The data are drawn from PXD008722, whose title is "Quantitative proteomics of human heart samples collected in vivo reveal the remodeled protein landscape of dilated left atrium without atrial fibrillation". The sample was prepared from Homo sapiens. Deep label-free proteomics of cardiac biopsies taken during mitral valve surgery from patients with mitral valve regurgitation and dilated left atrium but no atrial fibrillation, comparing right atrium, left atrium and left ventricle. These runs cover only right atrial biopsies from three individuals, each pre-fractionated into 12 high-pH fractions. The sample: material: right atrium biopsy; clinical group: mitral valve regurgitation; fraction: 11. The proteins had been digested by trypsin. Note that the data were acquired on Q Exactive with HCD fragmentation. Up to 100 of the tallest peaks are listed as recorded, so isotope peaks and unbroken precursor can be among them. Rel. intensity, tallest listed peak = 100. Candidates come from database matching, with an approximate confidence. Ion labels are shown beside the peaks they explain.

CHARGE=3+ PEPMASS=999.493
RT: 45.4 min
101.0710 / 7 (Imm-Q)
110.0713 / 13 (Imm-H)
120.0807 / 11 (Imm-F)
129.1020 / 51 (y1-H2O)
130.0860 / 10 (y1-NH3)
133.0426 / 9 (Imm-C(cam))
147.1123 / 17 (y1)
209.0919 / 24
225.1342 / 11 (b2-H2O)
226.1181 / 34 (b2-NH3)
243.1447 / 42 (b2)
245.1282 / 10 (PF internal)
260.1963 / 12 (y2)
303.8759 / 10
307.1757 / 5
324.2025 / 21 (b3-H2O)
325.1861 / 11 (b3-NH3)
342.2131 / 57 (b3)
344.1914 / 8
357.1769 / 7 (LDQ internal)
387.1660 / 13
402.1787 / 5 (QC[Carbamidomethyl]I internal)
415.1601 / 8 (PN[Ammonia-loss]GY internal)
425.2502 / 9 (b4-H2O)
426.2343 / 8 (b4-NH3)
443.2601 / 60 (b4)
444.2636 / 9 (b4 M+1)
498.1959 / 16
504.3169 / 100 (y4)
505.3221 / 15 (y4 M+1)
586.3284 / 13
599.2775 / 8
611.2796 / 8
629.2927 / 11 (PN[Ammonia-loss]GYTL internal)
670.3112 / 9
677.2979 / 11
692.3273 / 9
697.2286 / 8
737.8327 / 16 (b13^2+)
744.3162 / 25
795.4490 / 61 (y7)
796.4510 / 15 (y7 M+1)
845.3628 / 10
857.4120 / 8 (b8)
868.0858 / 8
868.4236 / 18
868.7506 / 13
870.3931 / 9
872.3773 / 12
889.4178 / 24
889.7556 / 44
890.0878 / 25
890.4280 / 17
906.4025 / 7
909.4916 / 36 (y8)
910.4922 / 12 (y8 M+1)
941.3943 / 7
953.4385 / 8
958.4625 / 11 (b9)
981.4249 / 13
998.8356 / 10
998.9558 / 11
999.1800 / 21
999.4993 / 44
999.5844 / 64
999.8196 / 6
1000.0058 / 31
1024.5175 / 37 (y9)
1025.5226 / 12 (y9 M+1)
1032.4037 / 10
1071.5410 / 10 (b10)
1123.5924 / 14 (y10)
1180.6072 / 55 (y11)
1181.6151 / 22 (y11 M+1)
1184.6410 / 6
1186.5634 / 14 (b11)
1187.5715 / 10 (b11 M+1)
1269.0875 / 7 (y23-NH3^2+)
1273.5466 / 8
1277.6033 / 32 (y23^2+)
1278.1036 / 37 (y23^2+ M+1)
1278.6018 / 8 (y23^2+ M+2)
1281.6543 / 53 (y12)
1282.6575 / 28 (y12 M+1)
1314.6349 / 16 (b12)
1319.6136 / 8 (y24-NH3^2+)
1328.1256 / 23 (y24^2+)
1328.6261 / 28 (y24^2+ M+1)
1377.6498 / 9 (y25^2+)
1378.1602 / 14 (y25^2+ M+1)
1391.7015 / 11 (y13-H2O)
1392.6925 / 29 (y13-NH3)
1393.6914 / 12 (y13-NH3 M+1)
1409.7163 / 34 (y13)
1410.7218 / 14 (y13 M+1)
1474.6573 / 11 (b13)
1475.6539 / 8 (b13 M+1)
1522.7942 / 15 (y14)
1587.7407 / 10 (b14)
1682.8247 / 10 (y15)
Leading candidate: NKVTPN[Ammonia-loss]GYTLDQC[Carbamidomethyl]IQTGVDNPGHPFIK [70%] / none of these [30%]